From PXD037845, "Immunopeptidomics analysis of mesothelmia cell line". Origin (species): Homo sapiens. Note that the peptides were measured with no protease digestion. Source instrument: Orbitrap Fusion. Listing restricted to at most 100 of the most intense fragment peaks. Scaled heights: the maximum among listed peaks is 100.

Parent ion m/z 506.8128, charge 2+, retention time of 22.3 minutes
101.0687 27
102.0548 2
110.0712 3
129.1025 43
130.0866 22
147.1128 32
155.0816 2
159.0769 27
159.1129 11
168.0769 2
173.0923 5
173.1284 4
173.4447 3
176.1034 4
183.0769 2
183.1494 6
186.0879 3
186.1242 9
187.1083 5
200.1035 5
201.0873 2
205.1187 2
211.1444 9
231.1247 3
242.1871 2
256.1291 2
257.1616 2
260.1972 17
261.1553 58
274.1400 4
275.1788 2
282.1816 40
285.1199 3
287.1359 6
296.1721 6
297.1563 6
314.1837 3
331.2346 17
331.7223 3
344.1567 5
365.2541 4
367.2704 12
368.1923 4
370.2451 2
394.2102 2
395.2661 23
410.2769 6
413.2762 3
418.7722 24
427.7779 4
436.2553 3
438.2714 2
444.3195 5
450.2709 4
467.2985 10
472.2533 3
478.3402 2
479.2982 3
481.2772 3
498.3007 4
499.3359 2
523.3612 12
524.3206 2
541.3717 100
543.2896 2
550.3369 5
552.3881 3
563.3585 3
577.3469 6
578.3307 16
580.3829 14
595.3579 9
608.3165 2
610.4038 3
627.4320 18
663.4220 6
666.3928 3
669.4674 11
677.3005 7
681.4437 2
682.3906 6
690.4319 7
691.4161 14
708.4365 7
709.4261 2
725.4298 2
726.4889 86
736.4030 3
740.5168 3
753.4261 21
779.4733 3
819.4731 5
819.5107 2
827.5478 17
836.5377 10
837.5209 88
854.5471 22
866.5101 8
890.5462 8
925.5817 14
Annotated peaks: 147.1128 y(1); 260.1972 y(2); 331.2346 y(3); 444.3195 y(4); 541.3717 y(5); 669.4674 y(6); 726.4889 y(7); 854.5471 y(8); 427.7779 y(8)(2+); 925.5817 y(9); 159.0769 b(2); 287.1359 b(3); 344.1567 b(4); 472.2533 b(5); 682.3906 b(7); 753.4261 b(8); 866.5101 b(9); 129.1025 y(1)-H2O; 130.0866 y(1)-NH3; 242.1871 y(2)-H2O; 837.5209 y(8)-NH3; 736.4030 b(8)-NH3; 725.4298 a(8); 498.3007 p-NH3(2+); 183.1494 int. PL-CO; 186.0879 int. QG; 186.1242 int. GK; 200.1035 int. AQ; 211.1444 int. PL; 282.1816 int. PLA; 314.1837 int. QGK; 395.2661 int. PLAL; 410.2769 int. KPLA
Sequences that fit:
#1 SAQGKPLALK: 0.99
Mods: none
Monoisotopic mass: 1011.6077 Da
Precursor error: +3.3 ppm
Intensity explained: 60%
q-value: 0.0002
Protein: Ran GTPase-activating protein 1 (RANGAP1, P46060)
Protein's organism: Homo sapiens
Neutral mass: 1011.611 Da
Stretches of unproven order: none
Probable second peptide in the scan: SVSLPVRKK (2+, m/z 507.33): 187.1083 b(2); 274.1400 b(3); 627.4320 y(5); 740.5168 y(6); 827.5478 y(7)